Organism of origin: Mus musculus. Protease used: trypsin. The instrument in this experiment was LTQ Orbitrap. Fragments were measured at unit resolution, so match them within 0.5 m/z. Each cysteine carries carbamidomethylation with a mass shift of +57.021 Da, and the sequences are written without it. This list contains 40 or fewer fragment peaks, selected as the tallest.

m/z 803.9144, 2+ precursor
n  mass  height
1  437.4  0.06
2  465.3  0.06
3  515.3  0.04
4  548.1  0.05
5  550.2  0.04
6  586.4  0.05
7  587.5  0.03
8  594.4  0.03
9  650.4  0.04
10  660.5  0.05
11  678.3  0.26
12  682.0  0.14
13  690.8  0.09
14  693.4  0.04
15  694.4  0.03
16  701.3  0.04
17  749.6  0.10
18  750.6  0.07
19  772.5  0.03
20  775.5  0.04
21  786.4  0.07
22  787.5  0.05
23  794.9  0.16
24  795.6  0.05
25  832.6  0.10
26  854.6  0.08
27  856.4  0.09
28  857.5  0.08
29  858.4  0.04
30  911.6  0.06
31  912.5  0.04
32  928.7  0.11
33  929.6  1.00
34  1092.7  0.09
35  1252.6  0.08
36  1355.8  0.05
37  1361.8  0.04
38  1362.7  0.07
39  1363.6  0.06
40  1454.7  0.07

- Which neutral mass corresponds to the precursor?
  (m/z − 1.00728) × 2 = 1605.814 Da.

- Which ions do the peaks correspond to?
  832.6 -> y8 | 929.6 -> y9 +P | 465.3 -> y9++ | 1092.7 -> y10 +Y | 1252.6 -> y11 +C | 690.8 -> y12++ +Q | 515.3 -> b4 | 678.3 -> b5 +Y | 775.5 -> b6 +P | 1355.8 -> b12 | 1454.7 -> b13 +V | 911.6 -> y9-H2O | 1362.7 -> y12-H2O | 682.0 -> y12-H2O++ | 660.5 -> b5-H2O | 854.6 -> b7-H2O | 650.4 -> a5 | 794.9 -> precursor-H2O++ | 1363.6 -> y12-H2O M+1

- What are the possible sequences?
  LLQCYPPPEDAAVK[+6.0201]
Posterior probability: 99%